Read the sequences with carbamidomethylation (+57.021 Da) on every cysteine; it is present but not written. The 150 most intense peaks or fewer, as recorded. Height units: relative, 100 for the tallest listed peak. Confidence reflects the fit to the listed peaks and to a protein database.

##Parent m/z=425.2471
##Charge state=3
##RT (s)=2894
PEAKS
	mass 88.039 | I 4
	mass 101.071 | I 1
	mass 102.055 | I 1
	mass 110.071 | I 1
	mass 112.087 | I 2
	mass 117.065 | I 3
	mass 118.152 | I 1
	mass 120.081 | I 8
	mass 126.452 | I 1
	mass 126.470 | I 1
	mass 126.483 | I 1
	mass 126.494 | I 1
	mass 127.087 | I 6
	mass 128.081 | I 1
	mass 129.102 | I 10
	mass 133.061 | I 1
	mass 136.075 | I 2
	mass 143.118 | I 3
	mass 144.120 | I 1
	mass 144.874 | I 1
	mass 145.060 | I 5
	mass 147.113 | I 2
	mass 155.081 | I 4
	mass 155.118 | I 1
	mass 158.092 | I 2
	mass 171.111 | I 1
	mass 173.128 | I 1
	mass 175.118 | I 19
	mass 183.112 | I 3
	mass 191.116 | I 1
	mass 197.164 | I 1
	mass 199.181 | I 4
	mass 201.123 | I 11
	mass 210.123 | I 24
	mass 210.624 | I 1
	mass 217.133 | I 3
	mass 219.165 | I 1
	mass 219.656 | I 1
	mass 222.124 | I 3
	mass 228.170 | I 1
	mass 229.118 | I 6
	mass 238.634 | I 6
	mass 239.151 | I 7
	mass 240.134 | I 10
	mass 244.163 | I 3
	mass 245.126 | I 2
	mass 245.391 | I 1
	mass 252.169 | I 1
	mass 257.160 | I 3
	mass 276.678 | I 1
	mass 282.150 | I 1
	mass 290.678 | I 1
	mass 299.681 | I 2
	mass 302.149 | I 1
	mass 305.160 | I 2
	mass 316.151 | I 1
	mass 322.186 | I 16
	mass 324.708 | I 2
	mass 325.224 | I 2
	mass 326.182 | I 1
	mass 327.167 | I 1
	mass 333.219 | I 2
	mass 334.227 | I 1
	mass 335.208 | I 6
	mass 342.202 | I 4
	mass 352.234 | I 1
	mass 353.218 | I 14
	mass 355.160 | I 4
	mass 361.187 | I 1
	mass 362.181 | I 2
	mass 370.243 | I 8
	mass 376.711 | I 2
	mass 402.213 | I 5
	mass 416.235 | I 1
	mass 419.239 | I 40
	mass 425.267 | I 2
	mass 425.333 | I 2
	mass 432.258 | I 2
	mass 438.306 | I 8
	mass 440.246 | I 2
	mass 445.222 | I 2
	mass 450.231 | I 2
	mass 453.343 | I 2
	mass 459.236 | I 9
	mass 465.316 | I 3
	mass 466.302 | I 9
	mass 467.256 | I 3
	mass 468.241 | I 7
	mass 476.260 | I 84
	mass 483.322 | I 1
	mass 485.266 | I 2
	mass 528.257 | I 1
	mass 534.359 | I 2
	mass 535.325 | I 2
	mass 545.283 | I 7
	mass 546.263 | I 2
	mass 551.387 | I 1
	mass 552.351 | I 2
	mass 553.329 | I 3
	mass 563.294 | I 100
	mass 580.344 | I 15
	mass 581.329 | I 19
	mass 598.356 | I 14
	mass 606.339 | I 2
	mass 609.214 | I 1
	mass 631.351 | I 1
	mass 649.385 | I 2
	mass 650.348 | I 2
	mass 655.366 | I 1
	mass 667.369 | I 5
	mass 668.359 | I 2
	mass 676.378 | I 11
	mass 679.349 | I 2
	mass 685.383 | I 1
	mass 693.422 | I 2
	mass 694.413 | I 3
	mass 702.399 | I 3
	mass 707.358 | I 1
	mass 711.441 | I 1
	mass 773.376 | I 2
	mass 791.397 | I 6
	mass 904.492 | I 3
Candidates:
1) QKLIDLSGPFR [confident]
Mods: none; Molecular formula: C58H96N16O16; Mass error: +0.4 ppm; Share of listed intensity explained: 79%; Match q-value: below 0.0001; From protein: TUG ubiquitin-like domain-containing protein (SMACR_04581, A0A8S9A758); Location: 49-59; Species: Sordaria macrospora; Order not shown by the fragments: Q1-K2
Ion assignments: y1 = 175.118, y2 = 322.186, y3 = 419.239, y3 2+ = 210.123, y4 = 476.260, y4 2+ = 238.634, y5 = 563.294, y5 2+ = 282.150, y6 = 676.378, y7 = 791.397, y8 = 904.492, b2 = 257.160, b3 = 370.243, b4 = 483.322, b5 = 598.356, b5 2+ = 299.681, b6 = 711.441, y1-NH3 = 158.092, y2-NH3 = 305.160, y3-NH3 = 402.213, y4-NH3 = 459.236, y5-H2O = 545.283, y5-NH3 = 546.263, b2-H2O = 239.151, b2-NH3 = 240.134, b2-H2O 2+ = 120.081, b3-H2O = 352.234, b3-NH3 = 353.218, b4-H2O = 465.316, b4-NH3 = 466.302, b5-H2O = 580.344, b5-NH3 = 581.329, b5-H2O 2+ = 290.678, b6-H2O = 693.422, b6-NH3 = 694.413, a1 = 101.071, internal-SG-CO = 117.065, internal-GP-CO = 127.087, internal-SG = 145.060, internal-GP = 155.081, internal-LS-CO = 173.128, internal-LS-H2O = 183.112, internal-LS = 201.123, internal-PF-CO = 217.133, internal-ID = 229.118, internal-PF = 245.126, internal-GPF = 302.149, internal-DLS = 316.151, internal-LID = 342.202, Imm-D = 88.039, Imm-R-NH3 = 112.087, y3 2+ 13C = 210.624

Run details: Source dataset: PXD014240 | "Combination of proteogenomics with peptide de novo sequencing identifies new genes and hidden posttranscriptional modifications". Organism(s): Sordaria macrospora. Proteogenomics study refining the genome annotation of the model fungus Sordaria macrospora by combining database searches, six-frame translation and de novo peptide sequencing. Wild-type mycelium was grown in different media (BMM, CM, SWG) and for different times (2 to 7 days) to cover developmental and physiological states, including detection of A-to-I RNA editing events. The sample: strain: R19027 (wild type); genotype: wild type; genome: PRJNA391581; material: mycelium; time: 7 days; medium: BMM liquid medium; method: trypsin digestion, pH 8. Proteins were subjected to digestion with trypsin.